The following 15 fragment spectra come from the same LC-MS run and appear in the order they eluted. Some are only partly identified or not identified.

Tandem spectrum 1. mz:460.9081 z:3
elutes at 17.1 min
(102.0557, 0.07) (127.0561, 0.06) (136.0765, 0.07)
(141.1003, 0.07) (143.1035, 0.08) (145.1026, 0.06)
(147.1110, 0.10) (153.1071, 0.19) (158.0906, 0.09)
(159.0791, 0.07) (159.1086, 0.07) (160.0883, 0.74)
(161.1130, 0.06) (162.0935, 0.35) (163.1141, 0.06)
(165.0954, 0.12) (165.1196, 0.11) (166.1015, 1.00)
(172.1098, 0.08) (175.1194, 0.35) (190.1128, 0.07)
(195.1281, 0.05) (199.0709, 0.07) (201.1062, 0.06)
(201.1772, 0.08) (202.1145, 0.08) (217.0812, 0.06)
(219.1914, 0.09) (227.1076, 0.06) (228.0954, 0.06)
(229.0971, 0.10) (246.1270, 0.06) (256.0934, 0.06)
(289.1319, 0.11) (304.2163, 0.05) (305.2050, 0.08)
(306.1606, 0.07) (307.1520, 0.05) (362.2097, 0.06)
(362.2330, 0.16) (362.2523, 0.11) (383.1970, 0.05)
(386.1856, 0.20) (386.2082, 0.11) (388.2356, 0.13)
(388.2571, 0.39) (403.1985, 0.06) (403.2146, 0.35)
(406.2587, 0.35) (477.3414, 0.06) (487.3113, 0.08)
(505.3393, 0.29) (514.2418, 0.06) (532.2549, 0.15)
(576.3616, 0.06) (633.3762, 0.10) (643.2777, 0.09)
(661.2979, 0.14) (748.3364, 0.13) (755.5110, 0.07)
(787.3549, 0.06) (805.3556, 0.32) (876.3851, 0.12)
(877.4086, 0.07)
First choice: (+304.21)-TVAGSEEPMR (99%)
Formula: C50[13C]7H97N16[15N]O20S; Error: +0.2 ppm; Residues whose order the peaks leave open: none
Peak identities: 102.0557 is E immonium, 158.0906 is y1-NH3, 175.1194 is y1, 289.1319 is y2-NH3, 306.1606 is y2, 386.1856 is y3-NH3, 403.2146 is y3, 406.2587 is b1, 477.3414 is a2, 487.3113 is b2-H2O, 514.2418 is y4-H2O, 532.2549 is y4, 576.3616 is b3, 633.3762 is b4, 643.2777 is y5-H2O, 661.2979 is y5, 748.3364 is y6, 787.3549 is y7-H2O, 805.3556 is y7, 876.3851 is y8

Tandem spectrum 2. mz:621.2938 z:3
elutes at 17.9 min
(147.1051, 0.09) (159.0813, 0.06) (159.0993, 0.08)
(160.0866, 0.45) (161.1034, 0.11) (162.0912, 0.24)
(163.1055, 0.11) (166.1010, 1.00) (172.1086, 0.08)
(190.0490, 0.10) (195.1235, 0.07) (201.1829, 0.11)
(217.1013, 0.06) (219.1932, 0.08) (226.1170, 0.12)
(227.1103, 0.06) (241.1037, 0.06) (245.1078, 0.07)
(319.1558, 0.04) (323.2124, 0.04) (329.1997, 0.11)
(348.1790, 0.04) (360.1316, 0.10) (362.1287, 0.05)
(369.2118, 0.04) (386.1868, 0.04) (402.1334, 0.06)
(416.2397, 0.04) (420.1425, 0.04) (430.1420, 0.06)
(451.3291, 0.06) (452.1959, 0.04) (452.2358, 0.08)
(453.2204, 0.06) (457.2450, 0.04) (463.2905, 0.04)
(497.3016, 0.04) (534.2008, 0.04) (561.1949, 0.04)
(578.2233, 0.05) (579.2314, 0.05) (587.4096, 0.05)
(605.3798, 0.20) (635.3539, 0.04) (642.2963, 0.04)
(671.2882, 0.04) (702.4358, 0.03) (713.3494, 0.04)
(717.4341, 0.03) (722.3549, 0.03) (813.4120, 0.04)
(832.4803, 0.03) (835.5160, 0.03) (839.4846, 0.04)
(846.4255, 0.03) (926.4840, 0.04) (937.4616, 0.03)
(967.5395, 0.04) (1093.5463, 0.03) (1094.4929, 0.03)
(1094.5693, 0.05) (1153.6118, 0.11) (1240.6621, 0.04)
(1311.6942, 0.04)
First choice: (+42.01)-M(+15.99)ETMASPGK(+304.21)DNYR (40%); something else (60%)
Peak identities: 402.1334 is b3-H2O, 420.1425 is b3, 713.3494 is y10-NH3++, 1153.6118 is y7, 1240.6621 is y8, 1311.6942 is y9

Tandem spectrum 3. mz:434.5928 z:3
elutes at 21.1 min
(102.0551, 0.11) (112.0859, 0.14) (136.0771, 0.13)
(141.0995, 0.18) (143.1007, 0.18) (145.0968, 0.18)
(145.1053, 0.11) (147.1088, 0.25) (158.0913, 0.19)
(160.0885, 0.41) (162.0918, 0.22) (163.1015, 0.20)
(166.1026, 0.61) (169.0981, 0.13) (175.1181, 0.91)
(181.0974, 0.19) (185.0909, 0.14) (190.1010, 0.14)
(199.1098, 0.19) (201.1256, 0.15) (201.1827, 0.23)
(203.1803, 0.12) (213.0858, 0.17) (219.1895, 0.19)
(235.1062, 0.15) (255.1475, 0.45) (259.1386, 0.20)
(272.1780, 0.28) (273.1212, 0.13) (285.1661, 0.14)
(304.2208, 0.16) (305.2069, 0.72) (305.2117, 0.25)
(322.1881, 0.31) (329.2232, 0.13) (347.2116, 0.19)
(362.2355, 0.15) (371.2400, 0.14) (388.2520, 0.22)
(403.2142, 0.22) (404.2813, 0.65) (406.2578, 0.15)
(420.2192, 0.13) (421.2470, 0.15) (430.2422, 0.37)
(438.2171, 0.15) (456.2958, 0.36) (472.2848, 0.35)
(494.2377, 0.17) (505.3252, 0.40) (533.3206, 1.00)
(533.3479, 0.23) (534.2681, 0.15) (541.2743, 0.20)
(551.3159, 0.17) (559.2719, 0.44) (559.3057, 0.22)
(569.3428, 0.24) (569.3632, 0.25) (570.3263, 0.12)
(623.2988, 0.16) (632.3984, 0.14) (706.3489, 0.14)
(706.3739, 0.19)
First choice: (+304.21)-VEVTPTVPR (99%)
Formula: C51[13C]7H100N15[15N]O17; Error: -7.0 ppm; Residues whose order the peaks leave open: V7-P8
Peak identities: 102.0551 is E immonium, 112.0859 is R-NH3 immonium, 158.0913 is y1-NH3, 175.1181 is y1, 255.1475 is y2-NH3, 305.2117 is cleaved tag, 371.2400 is y3, 404.2813 is b1, 472.2848 is y4, 505.3252 is a2, 533.3206 is b2, 569.3428 is y5, 632.3984 is b3

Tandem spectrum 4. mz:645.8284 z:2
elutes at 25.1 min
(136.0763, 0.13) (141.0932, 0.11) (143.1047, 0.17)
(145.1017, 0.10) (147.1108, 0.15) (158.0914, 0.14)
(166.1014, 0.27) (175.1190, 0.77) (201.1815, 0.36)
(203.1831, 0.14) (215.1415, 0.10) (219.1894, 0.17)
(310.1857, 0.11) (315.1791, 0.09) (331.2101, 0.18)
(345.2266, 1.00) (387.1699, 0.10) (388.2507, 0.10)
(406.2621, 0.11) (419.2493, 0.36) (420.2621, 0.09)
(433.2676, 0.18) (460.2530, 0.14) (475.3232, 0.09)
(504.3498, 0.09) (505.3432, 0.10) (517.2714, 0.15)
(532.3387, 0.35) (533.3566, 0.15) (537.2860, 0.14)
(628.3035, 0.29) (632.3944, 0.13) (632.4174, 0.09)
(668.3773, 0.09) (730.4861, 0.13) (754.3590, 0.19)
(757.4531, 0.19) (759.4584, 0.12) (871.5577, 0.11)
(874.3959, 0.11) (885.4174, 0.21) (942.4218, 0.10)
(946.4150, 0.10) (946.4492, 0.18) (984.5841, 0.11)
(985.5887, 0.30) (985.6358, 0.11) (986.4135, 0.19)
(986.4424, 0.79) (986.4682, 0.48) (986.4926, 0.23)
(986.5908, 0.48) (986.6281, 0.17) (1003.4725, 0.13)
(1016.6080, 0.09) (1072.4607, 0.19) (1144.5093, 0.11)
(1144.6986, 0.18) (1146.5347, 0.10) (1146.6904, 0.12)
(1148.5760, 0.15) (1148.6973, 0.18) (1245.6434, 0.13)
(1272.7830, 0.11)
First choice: (+304.21)-TMMYDGIR (99%)
Formula: C48[13C]7H91N14[15N]O16S2; Error: +0.6 ppm; Residues whose order the peaks leave open: M3-Y4, G6-I7
Peak identities: 136.0763 is Y immonium, 158.0914 is y1-NH3, 175.1190 is y1, 345.2266 is y3, 406.2621 is b1, 460.2530 is y4, 754.3590 is y6

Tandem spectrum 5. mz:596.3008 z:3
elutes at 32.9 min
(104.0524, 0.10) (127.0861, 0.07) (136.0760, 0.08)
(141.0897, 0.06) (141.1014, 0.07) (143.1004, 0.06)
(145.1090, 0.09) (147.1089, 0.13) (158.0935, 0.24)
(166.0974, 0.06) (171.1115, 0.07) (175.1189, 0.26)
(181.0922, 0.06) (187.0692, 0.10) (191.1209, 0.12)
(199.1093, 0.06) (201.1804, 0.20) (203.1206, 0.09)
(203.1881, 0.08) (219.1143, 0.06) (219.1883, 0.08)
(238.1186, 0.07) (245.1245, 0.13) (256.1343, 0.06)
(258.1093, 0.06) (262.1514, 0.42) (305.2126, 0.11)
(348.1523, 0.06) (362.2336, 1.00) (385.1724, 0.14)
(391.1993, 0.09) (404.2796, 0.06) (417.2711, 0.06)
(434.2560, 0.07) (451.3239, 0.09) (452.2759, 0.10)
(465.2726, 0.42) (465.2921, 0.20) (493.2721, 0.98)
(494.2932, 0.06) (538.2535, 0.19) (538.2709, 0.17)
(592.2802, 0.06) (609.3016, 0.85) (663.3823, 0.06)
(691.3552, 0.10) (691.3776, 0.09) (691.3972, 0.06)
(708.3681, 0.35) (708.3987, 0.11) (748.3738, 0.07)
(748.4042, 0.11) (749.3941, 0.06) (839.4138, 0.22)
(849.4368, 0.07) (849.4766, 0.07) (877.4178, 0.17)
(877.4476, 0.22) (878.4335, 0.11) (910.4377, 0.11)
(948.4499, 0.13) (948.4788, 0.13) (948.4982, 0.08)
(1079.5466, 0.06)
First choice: (+304.21)-GMPTGEAMVAFESR (99%)
Formula: C69[13C]7H123N20[15N]O24S2; Error: +6.1 ppm; Residues whose order the peaks leave open: P3-T4
Peak identities: 104.0524 is M immonium, 158.0935 is y1-NH3, 171.1115 is VA internal, 175.1189 is y1, 199.1093 is PT internal, 219.1143 is AF internal, 245.1245 is y2-NH3, 258.1093 is GEA internal, 262.1514 is y2, 305.2126 is cleaved tag, 362.2336 is b1, 385.1724 is PTGE internal, 391.1993 is y3, 465.2726 is a2, 493.2721 is b2, 538.2535 is y4, 592.2802 is y5-NH3, 609.3016 is y5, 663.3823 is a4, 691.3776 is b4, 708.3681 is y6, 748.4042 is b5, 839.4138 is y7, 877.4476 is b6, 910.4377 is y8, 948.4788 is b7

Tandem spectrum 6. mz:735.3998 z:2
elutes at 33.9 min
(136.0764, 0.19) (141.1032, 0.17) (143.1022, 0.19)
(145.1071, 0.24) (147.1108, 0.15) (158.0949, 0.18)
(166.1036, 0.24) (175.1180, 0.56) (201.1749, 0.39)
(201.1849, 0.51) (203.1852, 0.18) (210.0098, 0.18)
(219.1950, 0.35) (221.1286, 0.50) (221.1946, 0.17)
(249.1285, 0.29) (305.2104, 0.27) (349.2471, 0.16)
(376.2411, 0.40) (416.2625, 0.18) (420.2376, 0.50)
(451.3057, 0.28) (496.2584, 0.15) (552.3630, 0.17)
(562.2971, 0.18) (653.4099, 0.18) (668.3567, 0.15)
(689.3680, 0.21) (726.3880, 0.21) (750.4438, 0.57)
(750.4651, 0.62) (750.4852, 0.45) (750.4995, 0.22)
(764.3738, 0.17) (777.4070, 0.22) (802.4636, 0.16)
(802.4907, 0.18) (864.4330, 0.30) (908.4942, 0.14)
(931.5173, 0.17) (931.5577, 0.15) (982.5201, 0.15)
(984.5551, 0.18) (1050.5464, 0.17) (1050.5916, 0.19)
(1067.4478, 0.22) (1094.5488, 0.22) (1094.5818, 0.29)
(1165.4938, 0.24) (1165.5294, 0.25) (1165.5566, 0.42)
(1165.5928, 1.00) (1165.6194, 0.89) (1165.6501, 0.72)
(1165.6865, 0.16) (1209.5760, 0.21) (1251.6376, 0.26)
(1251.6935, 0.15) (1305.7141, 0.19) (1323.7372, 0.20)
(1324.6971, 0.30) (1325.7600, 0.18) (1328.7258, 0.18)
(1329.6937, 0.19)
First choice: (+304.21)-DAAFATLVSDR (60%); something else (40%)
Peak identities: 158.0949 is y1-NH3, 175.1180 is y1, 305.2104 is cleaved tag, 420.2376 is b1, 726.3880 is parent-H2O++, 908.4942 is y8, 1050.5464 is y10

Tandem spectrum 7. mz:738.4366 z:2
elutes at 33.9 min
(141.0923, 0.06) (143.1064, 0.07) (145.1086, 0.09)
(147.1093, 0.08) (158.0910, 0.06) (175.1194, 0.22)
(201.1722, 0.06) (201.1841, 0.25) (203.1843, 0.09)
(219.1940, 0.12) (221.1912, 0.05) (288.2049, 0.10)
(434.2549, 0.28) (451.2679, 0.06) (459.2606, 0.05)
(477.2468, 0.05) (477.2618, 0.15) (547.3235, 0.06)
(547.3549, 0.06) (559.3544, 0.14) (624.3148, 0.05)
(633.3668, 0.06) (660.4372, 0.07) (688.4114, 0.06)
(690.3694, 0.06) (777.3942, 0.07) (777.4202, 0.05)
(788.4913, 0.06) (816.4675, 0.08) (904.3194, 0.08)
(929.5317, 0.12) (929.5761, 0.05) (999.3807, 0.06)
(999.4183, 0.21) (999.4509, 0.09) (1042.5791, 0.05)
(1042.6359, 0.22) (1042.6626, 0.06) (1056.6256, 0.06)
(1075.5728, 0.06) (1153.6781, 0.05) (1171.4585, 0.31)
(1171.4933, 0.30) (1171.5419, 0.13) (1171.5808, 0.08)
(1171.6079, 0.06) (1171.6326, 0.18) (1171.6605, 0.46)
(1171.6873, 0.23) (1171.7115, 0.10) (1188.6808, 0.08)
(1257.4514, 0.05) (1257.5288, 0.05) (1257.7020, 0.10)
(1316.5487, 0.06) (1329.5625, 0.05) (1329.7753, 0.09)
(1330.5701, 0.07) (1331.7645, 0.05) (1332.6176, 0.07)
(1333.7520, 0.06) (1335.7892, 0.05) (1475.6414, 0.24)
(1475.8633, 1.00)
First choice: (+304.21)-ELLQESALIR (99%)
Formula: C58[13C]7H114N17[15N]O20; Error: -5.1 ppm; Residues whose order the peaks leave open: S6-A7
Peak identities: 158.0910 is y1-NH3, 175.1194 is y1, 288.2049 is y2, 434.2549 is b1, 559.3544 is y5, 688.4114 is y6, 788.4913 is b4, 816.4675 is y7, 929.5317 is y8, 1042.6359 is y9, 1075.5728 is b7, 1171.6605 is b8-NH3, 1188.6808 is b8

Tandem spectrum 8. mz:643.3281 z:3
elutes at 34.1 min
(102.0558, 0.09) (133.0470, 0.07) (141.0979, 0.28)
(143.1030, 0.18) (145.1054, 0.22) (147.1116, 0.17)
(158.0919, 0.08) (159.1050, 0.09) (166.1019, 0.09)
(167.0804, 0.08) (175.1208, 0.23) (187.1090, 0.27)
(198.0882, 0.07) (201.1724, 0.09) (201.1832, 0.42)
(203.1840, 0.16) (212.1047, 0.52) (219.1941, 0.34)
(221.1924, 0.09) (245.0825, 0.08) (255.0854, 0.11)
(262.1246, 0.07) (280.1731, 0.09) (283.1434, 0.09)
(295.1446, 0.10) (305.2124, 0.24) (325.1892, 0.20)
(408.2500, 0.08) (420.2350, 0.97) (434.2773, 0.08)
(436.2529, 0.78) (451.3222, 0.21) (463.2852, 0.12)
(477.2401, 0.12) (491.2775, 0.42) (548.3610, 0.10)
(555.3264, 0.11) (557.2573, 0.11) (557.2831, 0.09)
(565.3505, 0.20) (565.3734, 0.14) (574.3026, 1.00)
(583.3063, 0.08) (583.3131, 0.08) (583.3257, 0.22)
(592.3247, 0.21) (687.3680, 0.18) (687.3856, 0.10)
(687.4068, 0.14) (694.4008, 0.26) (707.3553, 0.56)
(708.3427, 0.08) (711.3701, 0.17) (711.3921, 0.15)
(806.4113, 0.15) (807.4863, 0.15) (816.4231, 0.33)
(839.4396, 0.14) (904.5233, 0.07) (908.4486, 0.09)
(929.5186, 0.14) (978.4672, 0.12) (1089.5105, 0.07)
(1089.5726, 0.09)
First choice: (+304.21)-MFQQC(+57.02)LELPSQSR (99%)
Formula: C75[13C]7H134N23[15N]O25S2; Error: +1.4 ppm; Residues whose order the peaks leave open: S10-S12
Peak identities: 102.0558 is E immonium, 158.0919 is y1-NH3, 175.1208 is y1, 305.2124 is cleaved tag, 436.2529 is b1, 477.2401 is y4, 555.3264 is a2, 557.2573 is y5-NH3, 574.3026 is y5, 583.3257 is b2, 687.3856 is y6, 711.3701 is b3, 816.4231 is y7, 839.4396 is b4, 929.5186 is y8

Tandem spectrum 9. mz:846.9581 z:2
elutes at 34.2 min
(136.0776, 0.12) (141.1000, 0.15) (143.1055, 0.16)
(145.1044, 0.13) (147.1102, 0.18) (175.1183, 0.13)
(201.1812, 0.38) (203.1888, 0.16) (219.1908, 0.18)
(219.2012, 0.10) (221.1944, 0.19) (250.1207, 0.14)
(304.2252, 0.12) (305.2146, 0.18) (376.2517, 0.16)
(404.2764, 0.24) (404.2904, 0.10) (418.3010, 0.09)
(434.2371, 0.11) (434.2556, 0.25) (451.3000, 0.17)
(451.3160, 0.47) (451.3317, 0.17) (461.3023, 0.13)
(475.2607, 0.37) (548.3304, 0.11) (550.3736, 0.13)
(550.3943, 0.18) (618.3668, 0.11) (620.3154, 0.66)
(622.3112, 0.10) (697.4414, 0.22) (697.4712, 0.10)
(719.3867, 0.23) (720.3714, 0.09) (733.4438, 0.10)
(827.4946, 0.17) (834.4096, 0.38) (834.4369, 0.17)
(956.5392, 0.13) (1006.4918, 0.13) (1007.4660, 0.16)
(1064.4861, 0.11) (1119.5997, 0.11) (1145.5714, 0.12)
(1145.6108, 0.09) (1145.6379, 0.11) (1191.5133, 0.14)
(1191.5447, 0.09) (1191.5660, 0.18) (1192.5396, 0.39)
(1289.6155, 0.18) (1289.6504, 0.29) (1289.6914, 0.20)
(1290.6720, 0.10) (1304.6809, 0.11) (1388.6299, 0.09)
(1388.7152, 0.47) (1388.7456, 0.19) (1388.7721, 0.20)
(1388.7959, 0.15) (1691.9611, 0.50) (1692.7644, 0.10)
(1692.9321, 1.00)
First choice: (+304.21)-VGSPLTLMDAQTR (90%)
Formula: C65[13C]7H125N20[15N]O23S; Error: -9.8 ppm; Residues whose order the peaks leave open: P4-T6, L7-D9, Q11-T12
Peak identities: 175.1183 is y1, 404.2764 is b1, 461.3023 is b2, 475.2607 is y4, 548.3304 is b3, 834.4096 is y7, 1145.6108 is y10, 1289.6504 is y12, 1289.6914 is b10

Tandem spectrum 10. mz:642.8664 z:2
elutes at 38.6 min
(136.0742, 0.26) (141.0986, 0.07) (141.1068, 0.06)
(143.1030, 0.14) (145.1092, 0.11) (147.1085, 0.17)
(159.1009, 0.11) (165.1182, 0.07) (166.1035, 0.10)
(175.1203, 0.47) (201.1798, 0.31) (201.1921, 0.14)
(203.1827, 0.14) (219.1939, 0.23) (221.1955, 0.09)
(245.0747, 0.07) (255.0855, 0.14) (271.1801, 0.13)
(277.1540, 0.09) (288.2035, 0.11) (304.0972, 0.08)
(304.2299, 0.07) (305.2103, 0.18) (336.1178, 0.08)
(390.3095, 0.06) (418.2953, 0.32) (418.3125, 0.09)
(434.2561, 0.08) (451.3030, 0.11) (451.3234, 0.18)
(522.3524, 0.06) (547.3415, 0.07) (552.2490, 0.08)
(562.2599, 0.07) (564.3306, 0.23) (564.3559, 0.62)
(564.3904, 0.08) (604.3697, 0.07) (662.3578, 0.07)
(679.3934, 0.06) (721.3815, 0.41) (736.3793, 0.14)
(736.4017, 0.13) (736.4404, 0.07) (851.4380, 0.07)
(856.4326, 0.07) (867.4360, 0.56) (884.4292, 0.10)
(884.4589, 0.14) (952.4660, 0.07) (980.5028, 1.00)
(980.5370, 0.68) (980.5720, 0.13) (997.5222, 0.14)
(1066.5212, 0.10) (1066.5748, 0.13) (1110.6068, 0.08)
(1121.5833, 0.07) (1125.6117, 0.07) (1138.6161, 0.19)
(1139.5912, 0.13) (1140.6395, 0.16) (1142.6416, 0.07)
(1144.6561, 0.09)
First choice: (+304.21)-LM(+15.99)FGDLLR (35%); something else (65%)
Peak identities: 175.1203 is y1, 271.1801 is y2-NH3, 288.2035 is y2, 305.2103 is cleaved tag, 390.3095 is a1, 418.2953 is b1, 867.4360 is y7, 884.4589 is b5, 997.5222 is b6, 1110.6068 is b7

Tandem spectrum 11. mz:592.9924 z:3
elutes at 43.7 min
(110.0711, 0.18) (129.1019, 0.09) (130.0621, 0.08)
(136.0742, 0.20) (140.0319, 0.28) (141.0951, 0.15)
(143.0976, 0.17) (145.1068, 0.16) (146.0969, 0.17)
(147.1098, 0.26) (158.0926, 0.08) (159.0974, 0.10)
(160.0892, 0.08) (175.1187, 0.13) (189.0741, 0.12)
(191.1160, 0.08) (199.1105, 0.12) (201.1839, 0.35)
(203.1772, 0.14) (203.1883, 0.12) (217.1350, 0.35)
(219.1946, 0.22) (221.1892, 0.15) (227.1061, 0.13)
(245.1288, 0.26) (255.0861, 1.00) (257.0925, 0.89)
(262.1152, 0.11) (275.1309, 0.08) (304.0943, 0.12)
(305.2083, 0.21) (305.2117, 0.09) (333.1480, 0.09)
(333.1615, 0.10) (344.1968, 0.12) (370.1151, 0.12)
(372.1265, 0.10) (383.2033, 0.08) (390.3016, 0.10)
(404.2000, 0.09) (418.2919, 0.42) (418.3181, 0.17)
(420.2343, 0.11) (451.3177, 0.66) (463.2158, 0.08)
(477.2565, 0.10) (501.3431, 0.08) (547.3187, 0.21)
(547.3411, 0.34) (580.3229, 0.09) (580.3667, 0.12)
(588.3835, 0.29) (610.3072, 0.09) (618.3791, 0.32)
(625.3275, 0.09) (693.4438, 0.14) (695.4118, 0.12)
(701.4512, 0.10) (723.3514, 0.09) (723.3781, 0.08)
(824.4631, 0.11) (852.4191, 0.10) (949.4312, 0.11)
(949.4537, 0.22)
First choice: (+304.21)-IEALPPELFQC(+57.02)R (99%)
Formula: C73[13C]7H129N20[15N]O22S; Error: +0.4 ppm; Residues whose order the peaks leave open: L4-P5, L8-F9, Q10-C11
Peak identities: 158.0926 is y1-NH3, 175.1187 is y1, 305.2117 is cleaved tag, 390.3016 is a1, 418.2919 is b1, 463.2158 is y3, 547.3411 is b2, 618.3791 is b3, 723.3514 is y5, 852.4191 is y6, 949.4537 is y7

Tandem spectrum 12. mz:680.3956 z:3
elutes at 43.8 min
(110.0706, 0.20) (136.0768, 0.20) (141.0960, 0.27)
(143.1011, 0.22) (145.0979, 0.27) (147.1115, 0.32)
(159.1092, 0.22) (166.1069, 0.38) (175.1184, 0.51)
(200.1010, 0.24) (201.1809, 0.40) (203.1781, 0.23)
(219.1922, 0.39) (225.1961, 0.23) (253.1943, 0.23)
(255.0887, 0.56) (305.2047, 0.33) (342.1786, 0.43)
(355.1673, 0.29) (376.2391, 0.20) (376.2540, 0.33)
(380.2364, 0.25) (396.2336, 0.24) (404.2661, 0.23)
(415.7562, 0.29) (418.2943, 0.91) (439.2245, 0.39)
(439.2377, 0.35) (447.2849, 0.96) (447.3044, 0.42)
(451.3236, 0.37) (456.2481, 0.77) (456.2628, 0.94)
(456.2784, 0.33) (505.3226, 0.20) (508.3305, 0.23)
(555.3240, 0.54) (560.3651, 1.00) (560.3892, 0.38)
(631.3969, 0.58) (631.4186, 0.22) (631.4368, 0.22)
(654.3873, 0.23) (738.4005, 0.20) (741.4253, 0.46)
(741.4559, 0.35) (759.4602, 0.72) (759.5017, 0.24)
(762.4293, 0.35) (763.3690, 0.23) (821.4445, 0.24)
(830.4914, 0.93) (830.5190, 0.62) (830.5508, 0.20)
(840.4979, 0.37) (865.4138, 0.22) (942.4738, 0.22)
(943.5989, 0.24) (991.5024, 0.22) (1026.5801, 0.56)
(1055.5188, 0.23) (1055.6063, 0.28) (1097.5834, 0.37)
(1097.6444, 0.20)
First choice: unassigned

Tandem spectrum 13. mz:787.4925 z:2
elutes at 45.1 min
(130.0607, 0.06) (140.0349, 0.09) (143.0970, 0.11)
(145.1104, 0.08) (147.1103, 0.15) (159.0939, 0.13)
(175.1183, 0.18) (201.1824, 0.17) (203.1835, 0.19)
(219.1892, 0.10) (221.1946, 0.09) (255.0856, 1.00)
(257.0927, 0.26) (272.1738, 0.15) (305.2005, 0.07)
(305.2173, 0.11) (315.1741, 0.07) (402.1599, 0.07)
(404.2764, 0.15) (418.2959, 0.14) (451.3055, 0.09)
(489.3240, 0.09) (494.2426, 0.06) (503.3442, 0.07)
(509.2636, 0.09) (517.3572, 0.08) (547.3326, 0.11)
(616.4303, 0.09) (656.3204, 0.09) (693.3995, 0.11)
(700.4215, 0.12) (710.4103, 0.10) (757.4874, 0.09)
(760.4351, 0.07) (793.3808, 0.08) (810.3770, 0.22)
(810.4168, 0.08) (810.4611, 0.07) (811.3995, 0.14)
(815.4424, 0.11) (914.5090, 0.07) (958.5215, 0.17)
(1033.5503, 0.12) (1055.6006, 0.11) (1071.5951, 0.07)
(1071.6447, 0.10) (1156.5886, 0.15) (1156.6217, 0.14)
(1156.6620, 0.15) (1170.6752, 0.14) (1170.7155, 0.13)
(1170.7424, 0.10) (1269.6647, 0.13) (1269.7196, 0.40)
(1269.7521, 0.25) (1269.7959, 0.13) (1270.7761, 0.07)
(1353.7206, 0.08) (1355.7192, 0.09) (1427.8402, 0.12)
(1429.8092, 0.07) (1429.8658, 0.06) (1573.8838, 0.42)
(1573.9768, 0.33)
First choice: (+304.21)-VVLPTFVLEPR (90%)
Formula: C68[13C]7H124N17[15N]O18; Error: +10.0 ppm; Residues whose order the peaks leave open: P4-T5, F6-E9
Peak identities: 175.1183 is y1, 272.1738 is y2, 404.2764 is b1, 503.3442 is b2, 616.4303 is b3, 760.4351 is y6, 958.5215 is y8, 1071.5951 is y9, 1170.6752 is y10

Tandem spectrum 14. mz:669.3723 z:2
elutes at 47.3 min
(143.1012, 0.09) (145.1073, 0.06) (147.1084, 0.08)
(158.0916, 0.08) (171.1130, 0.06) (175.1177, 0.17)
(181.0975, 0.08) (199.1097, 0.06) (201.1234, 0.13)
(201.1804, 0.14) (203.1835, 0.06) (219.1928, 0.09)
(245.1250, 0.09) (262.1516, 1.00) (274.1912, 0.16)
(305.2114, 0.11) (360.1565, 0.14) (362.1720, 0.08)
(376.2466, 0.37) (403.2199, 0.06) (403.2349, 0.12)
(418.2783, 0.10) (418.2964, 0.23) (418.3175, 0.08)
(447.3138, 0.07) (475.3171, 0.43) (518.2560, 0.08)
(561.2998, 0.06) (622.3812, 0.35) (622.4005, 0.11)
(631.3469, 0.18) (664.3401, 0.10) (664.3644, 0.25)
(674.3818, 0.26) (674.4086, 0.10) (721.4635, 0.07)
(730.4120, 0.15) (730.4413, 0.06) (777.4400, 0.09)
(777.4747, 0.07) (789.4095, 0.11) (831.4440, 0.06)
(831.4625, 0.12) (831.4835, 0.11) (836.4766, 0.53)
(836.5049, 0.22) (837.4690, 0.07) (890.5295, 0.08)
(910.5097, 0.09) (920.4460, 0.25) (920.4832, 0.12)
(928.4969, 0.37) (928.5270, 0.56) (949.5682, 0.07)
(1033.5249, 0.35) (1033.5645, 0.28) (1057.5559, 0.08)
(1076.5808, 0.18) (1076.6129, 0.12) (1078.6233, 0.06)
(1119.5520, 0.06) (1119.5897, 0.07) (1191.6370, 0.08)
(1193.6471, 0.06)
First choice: (+304.21)-LMDLLADSR (99%)
Formula: C50[13C]7H100N15[15N]O18S; Error: -2.0 ppm; Residues whose order the peaks leave open: A6-D7
Peak identities: 158.0916 is y1-NH3, 175.1177 is y1, 245.1250 is y2-NH3, 262.1516 is y2, 305.2114 is cleaved tag, 360.1565 is y3-NH3, 418.2964 is b1, 561.2998 is y5, 664.3644 is b3, 674.3818 is y6, 777.4400 is b4, 789.4095 is y7, 890.5295 is b5, 920.4460 is y8, 1076.5808 is b7

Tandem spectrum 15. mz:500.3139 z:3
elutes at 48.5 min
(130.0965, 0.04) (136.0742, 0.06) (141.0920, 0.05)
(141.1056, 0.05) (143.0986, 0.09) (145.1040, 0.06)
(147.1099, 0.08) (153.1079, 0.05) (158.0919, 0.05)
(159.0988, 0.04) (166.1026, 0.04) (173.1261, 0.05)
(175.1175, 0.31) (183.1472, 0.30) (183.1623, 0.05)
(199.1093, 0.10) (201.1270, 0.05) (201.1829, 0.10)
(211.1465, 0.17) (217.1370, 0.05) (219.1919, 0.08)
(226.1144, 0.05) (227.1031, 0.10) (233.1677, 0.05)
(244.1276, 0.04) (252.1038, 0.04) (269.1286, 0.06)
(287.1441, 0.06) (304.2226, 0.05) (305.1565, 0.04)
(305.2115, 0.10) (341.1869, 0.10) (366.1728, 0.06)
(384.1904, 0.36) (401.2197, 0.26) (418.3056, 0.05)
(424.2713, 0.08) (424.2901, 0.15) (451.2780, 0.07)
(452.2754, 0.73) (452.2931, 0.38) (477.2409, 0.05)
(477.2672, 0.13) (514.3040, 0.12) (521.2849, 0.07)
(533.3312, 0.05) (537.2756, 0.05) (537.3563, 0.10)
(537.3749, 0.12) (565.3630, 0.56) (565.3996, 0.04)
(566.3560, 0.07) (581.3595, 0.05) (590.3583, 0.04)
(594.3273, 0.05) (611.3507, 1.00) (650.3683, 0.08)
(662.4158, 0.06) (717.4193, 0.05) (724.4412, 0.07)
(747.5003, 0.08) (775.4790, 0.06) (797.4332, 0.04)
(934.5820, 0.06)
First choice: (+304.21)-FIPLIPLPER (99%)
Formula: C66[13C]7H119N16[15N]O16; Error: -1.8 ppm; Residues whose order the peaks leave open: P8-E9
Peak identities: 158.0919 is y1-NH3, 175.1175 is y1, 199.1093 is PE-CO internal, 227.1031 is PE internal, 305.2115 is cleaved tag, 384.1904 is y3-NH3, 401.2197 is y3, 424.2901 is a1, 452.2754 is b1, 514.3040 is y4, 537.3749 is a2, 565.3630 is b2, 594.3273 is y5-NH3, 611.3507 is y5, 662.4158 is b3, 724.4412 is y6, 934.5820 is y8

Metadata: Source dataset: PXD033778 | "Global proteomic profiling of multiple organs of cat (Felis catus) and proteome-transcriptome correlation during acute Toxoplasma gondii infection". organism=Felis catus. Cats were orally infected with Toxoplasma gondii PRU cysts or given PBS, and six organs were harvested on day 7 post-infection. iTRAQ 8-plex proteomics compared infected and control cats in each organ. Sample conditions: time: 7 days post-infection. The proteins were cleaved with trypsin. Data were collected on TripleTOF 5600.